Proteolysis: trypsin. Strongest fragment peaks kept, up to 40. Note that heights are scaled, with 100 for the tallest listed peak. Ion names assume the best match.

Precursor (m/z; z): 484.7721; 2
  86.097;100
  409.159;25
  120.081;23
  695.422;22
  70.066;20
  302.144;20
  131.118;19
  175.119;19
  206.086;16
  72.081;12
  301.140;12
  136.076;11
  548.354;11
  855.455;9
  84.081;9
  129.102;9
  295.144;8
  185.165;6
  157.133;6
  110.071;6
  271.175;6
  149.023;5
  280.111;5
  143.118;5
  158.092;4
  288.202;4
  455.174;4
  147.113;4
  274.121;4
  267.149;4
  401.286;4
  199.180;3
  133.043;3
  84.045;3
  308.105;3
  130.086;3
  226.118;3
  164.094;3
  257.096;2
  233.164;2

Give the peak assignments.
175.119 = y1 +R, 288.202 = y2 +L, 401.286 = y3 +I, 548.354 = y4 +F, 695.422 = y5 +F, 855.455 = y6 +C[+57.0215], 274.121 = b2 +LC[+57.0215], 158.092 = y1-NH3, 271.175 = y2-NH3, 267.149 = FF-CO internal, 280.111 = C[+57.0215]F-CO internal, 295.144 = FF internal, 308.105 = C[+57.0215]F internal, 455.174 = C[+57.0215]FF internal, 86.097 = immonium L/I, 120.081 = immonium F, 133.043 = immonium C(cam)

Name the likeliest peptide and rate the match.
LC[+57.0215]FFILR (99%)

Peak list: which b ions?
b2.

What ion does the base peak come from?
m/z 86.097 corresponds to immonium L/I, i.e. the immonium ion of leucine or isoleucine.